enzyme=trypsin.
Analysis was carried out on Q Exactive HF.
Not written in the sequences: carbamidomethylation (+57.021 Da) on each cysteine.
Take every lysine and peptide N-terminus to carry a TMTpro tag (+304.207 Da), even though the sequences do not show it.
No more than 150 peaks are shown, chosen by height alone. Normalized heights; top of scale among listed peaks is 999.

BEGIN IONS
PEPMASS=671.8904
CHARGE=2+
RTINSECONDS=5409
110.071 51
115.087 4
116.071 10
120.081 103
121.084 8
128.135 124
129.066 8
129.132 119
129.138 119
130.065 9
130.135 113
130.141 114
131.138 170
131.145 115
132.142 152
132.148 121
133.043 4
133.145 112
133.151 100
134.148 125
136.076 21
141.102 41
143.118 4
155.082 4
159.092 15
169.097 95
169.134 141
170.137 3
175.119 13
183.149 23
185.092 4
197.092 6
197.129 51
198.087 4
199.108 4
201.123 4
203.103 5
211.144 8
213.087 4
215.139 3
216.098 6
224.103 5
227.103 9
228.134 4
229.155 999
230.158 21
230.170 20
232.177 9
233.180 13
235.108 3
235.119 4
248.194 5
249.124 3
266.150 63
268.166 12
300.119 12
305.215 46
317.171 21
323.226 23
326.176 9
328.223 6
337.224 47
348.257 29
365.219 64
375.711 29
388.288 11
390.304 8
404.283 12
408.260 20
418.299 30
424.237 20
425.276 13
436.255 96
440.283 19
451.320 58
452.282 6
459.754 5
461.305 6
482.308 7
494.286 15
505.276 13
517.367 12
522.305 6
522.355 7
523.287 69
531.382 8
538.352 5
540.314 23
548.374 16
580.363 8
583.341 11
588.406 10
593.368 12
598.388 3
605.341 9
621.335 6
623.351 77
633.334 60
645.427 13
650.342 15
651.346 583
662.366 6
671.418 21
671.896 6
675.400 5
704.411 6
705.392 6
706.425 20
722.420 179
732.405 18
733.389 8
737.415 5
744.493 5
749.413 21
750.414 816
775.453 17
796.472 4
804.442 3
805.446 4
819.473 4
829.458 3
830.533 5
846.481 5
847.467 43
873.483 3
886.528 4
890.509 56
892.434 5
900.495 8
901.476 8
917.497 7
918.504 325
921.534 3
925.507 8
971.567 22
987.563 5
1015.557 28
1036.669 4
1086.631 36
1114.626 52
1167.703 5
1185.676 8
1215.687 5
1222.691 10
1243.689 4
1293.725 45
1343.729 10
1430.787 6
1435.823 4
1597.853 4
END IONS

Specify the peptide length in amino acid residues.
10 residues.

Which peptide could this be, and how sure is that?
MSQVPAPVPL
Conf.: 0.99

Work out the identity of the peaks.
reporter = 128.135; reporter = 129.132; reporter = 129.138; reporter = 130.135; reporter = 130.141; reporter = 131.138; reporter = 131.145; reporter = 132.142; reporter = 132.148; reporter = 133.145; reporter = 133.151; reporter = 134.148; int PA-28 = 141.102; int PA = 169.097; int VP-28 = 169.134; int VP-28 isotope = 170.137; int VP = 197.129; int SQ-18 = 198.087; y2-18 = 211.144; int SQ = 216.098; int QV = 228.134; y2 = 229.155; y2 isotope = 230.158; int PAP = 266.150; int VPA = 268.166; intact tag = 305.215; y3 = 328.223; int VPAP = 365.219; a1 = 408.260; y4 = 425.276; b1 = 436.255; b2-18 = 505.276; b2 = 523.287; y6 = 593.368; a3 = 623.351; b3-18 = 633.334; b3 = 651.346; a4 = 722.420; b4-18 = 732.405; b4-17 = 733.389; b4 = 750.414; a5 = 819.473; b5-18 = 829.458; b5 = 847.467; a6 = 890.509; b6-18 = 900.495; b6-17 = 901.476; b6 = 918.504; a7 = 987.563; b7 = 1015.557; a8 = 1086.631; b8 = 1114.626

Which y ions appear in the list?
y2, y3, y4 and y6.

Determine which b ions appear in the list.
b1, b2, b3, b4, b5, b6, b7 and b8.

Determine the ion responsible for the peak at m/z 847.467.
m/z 847.467 is assigned as b5, that is, the first 5 residues (MSQVP), charge 1+.

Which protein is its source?
Serine/arginine repetitive matrix 2 (Srrm2, A0A8I6A2Y2), residues 2164 to 2173 (shared; other genes: 1).